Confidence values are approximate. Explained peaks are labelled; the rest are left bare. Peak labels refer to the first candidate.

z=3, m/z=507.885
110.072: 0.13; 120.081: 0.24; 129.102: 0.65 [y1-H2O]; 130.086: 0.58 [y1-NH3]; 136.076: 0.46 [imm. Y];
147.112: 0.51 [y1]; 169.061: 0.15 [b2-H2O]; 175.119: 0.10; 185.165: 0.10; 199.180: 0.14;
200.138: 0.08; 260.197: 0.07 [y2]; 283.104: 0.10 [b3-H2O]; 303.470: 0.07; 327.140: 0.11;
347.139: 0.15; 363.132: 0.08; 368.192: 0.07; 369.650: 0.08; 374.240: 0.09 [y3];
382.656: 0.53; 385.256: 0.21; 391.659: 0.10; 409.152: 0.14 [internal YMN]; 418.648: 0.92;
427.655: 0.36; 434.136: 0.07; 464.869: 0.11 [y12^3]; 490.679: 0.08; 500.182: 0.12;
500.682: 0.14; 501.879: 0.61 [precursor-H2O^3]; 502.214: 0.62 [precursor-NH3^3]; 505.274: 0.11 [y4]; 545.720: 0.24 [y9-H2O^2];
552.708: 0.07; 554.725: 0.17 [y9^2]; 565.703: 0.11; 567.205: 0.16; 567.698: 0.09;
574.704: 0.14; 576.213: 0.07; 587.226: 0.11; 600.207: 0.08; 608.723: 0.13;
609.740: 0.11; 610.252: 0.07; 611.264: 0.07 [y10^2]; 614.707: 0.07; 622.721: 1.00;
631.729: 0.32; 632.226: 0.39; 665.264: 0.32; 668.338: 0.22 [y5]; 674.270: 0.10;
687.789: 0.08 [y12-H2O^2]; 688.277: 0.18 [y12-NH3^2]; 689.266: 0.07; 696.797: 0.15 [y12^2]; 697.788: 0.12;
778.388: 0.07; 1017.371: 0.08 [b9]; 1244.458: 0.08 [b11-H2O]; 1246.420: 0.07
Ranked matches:
#1 EGNIGVMDYMNIK, carrying a calcium ion in place of two protons (+37.947 Da) at an undetermined site	0.90
Protein match: Flotillin-like protein FloA (floA, A0ABM5LZ58)
Protein's organism: Bacillus atrophaeus
Measured neutral mass: 1520.633 Da

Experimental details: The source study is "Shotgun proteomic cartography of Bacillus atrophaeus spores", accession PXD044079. Organism: Bacillus atrophaeus ATCC 9372. Digest: trypsin. Data were collected on Q Exactive HF.